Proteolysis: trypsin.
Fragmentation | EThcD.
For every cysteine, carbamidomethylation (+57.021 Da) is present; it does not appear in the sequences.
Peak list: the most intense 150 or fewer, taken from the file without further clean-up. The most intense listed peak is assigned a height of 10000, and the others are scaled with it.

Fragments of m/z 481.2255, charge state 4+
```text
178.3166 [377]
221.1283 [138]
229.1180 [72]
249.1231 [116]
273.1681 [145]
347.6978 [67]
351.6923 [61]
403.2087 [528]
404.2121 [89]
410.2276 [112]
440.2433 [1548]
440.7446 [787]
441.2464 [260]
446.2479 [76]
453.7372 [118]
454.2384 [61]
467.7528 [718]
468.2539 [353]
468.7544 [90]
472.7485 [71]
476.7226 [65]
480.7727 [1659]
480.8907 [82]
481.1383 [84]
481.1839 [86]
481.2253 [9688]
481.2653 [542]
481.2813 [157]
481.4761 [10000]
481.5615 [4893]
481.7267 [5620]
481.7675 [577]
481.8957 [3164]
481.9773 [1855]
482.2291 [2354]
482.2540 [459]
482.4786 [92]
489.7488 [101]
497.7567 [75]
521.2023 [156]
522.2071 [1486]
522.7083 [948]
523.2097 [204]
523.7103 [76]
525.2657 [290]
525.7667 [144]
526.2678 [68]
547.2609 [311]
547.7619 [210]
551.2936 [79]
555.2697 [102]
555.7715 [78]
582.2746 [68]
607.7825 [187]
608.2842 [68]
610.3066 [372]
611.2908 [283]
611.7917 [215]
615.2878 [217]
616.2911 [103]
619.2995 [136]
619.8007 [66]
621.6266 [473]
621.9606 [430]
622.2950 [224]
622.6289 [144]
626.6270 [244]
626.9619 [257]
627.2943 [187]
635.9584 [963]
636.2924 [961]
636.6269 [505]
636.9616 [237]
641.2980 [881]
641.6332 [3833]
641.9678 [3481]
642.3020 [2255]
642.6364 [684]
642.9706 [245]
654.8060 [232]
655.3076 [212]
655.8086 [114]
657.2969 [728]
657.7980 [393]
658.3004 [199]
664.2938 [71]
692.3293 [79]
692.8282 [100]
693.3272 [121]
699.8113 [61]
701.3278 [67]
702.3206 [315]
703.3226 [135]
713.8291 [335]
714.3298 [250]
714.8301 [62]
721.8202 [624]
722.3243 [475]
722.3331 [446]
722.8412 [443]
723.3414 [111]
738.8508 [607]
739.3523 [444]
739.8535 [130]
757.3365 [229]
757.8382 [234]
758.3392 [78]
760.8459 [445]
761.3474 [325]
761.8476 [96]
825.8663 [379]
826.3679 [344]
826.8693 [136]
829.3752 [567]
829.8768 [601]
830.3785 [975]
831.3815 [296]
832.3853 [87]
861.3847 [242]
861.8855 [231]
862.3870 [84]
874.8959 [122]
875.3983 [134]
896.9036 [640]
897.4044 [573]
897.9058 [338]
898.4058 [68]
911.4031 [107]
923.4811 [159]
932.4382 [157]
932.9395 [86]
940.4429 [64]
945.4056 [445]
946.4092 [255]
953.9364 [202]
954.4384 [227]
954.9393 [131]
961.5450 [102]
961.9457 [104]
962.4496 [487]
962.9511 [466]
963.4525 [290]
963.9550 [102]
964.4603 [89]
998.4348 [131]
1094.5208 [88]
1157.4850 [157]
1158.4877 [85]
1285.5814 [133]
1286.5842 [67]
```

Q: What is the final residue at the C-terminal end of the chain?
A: Lysine, K.

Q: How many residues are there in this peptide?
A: 17 amino acid residues.

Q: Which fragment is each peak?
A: 440.24 -> y8++; 497.76 -> y9++; 555.27 -> y10++; 619.30 -> y11++; 273.17 -> z3; 410.23 -> z4; 610.31 -> z6; 489.75 -> z9++; 547.26 -> z10++; 611.29 -> z11++; 654.81 -> z12++; 760.85 -> z14++; 829.38 -> z15++; 249.12 -> b2; 522.21 -> b9++; 403.21 -> c3; 615.29 -> c5; 702.32 -> c6; 830.38 -> c7; 1157.49 -> c10; 657.30 -> c11++; 721.82 -> c12++; 757.34 -> c13++; 825.87 -> c14++; 861.38 -> c15++; 896.90 -> c16++; 1094.52 -> z10+H; 221.13 -> a2; 476.72 -> parent-H2O++++; 481.23 -> parent++++; 641.30 -> parent+++; 454.24 -> PREA internal; 404.21 -> c3 iso1; 440.74 -> y8++ iso1; 441.25 -> y8++ iso2; 481.48 -> parent++++ iso1; 481.73 -> parent++++ iso2; 481.98 -> parent++++ iso3; 522.71 -> b9++ iso1; 523.21 -> b9++ iso2; 523.71 -> b9++ iso3; 547.76 -> z10++ iso1; 555.77 -> y10++ iso1; 611.79 -> z11++ iso1; 616.29 -> c5 iso1; 619.80 -> y11++ iso1; 655.31 -> z12++ iso1; 655.81 -> z12++ iso2; 657.80 -> c11++ iso1; 658.30 -> c11++ iso2; 703.32 -> c6 iso1; 722.32 -> c12++ iso1; 757.84 -> c13++ iso1; 758.34 -> c13++ iso2; 761.35 -> z14++ iso1; 761.85 -> z14++ iso2; 826.37 -> c14++ iso1; 826.87 -> c14++ iso2; 829.88 -> z15++ iso1; 831.38 -> c7 iso1; 832.39 -> c7 iso2; 861.89 -> c15++ iso1; 862.39 -> c15++ iso2; 897.40 -> c16++ iso1; 897.91 -> c16++ iso2; 898.41 -> c16++ iso3; 1158.49 -> c10 iso1

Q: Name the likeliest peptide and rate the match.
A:
1) TFHDPSQDDPREAHAAK (confidence 99%)

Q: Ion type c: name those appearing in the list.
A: c3, c5, c6, c7, c10, c11, c12, c13, c14, c15 and c16.

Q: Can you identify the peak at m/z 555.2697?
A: m/z 555.2697 is due to y10++, that is, the last 10 residues (DDPREAHAAK), charge 2+.

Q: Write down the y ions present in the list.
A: y8, y9, y10 and y11.